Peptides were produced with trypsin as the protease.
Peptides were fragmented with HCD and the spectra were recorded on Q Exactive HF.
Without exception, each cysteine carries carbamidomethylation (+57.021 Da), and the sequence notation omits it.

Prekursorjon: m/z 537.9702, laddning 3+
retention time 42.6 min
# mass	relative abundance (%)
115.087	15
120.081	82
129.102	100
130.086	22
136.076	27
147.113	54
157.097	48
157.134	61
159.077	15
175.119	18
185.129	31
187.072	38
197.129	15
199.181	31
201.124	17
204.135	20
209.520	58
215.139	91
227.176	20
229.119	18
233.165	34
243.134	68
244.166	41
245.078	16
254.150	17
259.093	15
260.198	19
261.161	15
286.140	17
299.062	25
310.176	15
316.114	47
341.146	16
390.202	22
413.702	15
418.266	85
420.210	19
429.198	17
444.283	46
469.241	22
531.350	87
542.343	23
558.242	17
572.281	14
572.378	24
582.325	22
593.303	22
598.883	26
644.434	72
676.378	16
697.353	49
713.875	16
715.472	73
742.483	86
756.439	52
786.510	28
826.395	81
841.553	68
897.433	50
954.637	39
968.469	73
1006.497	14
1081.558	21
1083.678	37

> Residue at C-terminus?
Lysine, written K.

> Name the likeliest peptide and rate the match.
KPGADIDEAALIGTLK (confidence 99%)

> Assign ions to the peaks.
129.10 [y1-H2O], 130.09 [y1-NH3], 147.11 [y1], 201.12 [y4-NH3^2], 260.20 [y2], 316.11 [internal DEA], 341.15 [internal PGAD], 413.70 [b8^2], 418.27 [y4], 429.20 [internal IDEA], 469.24 [b5], 531.35 [y5], 582.33 [b6], 644.43 [y6], 697.35 [b7], 715.47 [y7], 786.51 [y8], 826.40 [b8], 897.43 [b9], 968.47 [b10], 1081.56 [b11]
Probably mixed in: VGEEIEIVGIKPTVK [z=3] - 157.10 [b2], 286.14 [b3], 444.28 [y4], 572.38 [y5], 742.48 [y7], 841.55 [y8], 954.64 [y9], 1083.68 [y10]